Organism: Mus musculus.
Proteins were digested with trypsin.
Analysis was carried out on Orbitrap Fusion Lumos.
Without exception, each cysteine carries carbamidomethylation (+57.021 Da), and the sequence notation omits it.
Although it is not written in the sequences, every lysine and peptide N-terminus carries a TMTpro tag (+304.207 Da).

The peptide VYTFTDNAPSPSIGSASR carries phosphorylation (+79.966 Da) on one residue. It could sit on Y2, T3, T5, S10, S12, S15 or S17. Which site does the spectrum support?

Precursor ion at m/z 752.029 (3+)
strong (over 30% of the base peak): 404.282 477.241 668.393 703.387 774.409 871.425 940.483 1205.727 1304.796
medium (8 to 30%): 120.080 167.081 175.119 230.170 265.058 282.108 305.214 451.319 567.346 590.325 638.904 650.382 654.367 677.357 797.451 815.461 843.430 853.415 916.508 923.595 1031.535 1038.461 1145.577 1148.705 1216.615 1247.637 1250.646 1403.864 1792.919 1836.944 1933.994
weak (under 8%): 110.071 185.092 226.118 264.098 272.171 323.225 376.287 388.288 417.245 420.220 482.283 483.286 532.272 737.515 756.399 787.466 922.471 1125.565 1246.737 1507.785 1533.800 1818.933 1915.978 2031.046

The modification sits at S10, so the peptide is VYTFTDNAPS(ph)PSIGSASR. Ion(s) y7 at 677.357 and y8 at 774.409: match for S10, no match for S12. The signal assigned to b6 at 1031.535, b7 at 1145.577 and b8 at 1216.615 is compatible with S10 and not with T5. Supporting ion data: y5 at 477.241, y7 at 677.357 and y8 at 774.409. Fit: S10, not S15.

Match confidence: 99%
Peak identities: 120.080 [imm(F)] | 167.081 [PS-H2O internal] | 175.119 [y1] | 185.092 [PS internal] | 265.058 [PS(ph) internal] | 305.214 [whole tag] | 376.287 [a1] | 404.282 [b1] | 420.220 [y4] | 477.241 [y5] | 567.346 [b2] | 590.325 [y6] | 650.382 [b3-H2O] | 668.393 [b3] | 677.357 [y7] | 756.399 [y8-H2O] | 774.409 [y8] | 787.466 [a4] | 797.451 [b4-H2O] | 815.461 [b4] | 843.430 [y9-H3PO4] | 916.508 [b5] | 940.483 [y10-H3PO4] | 1031.535 [b6] | 1038.461 [y10] | 1125.565 [y12-H3PO4] | 1145.577 [b7] | 1216.615 [b8]